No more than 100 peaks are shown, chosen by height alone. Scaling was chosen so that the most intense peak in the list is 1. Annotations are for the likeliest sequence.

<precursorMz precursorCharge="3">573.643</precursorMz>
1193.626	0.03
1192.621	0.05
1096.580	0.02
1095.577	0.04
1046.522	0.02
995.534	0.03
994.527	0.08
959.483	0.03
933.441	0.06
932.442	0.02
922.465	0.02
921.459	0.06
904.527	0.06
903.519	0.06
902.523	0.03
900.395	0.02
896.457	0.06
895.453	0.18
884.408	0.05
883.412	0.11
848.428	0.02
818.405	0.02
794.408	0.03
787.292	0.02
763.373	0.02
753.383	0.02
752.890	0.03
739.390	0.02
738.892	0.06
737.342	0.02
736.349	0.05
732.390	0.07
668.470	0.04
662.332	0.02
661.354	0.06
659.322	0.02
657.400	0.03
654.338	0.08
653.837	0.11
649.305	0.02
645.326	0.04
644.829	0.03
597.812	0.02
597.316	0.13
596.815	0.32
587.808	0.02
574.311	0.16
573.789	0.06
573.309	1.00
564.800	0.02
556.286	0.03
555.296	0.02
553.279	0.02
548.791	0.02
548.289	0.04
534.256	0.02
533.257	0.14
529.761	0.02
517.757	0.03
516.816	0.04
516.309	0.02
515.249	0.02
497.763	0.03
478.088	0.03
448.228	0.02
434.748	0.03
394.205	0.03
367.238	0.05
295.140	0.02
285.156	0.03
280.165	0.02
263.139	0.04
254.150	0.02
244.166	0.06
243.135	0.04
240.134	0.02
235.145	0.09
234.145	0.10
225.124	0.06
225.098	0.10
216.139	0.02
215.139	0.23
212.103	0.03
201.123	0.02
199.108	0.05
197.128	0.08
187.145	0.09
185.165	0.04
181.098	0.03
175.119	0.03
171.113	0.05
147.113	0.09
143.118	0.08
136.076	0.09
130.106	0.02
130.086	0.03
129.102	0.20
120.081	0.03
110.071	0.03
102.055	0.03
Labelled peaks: 102.055: a1 | 129.102: y1-18 | 130.086: y1-17 | 130.106: y1-18 iso1 | 136.076: imm Y | 143.118: int(LG-28) | 147.113: y1 | 171.113: int(LG) | 181.098: int(PT-18) | 199.108: int(PT) | 201.123: int(TV) | 212.103: int(NP) | 215.139: a2 | 225.124: b2-18 | 234.145: y2 | 235.145: int(VY-28) | 243.135: b2 | 263.139: int(VY) | 285.156: int(GLN) | 448.228: y8^2 | 497.763: y9^2 | 515.249: y5-18 | 533.257: y5 | 534.256: y5 iso1 | 548.289: y10^2 | 548.791: y10^2 iso1 | 587.808: y11-18^2 | 596.815: y11^2 | 597.316: y11^2 iso1 | 644.829: y12-18^2 | 645.326: y12-17^2 | 653.837: y12^2 | 654.338: y12^2 iso1 | 661.354: y6 | 732.390: y7 | 738.892: y14^2 | 739.390: y14^2 iso1 | 895.453: y8 | 896.457: y8 iso1 | 994.527: y9 | 995.534: y9 iso1 | 1095.577: y10 | 1096.580: y10 iso1 | 1192.621: y11 | 1193.626: y11 iso1
Candidates, best first:
1. ELGLNPTVYAKPSDSK (very strong, 99%)
Theoretical neutral mass: 1717.8887 Da
Bonds covered: 11 of 15
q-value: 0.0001
Organism: Methanococcus maripaludis
Observed mass: 1717.907 Da
Residues whose order the peaks leave open: E1-L2, G3-L4, P12-D14

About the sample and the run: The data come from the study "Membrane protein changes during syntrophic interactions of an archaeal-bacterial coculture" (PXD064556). The study's record names Nitratidesulfovibrio vulgaris str. Hildenborough and Methanococcus maripaludis S2. Conditions of this sample: treatment: monoculture; material: whole cells; medium: CCMA medium, anaerobic, 37 °C; time: stationary phase. Protease used: trypsin. Fragmentation: HCD; instrument: Orbitrap Exploris 480.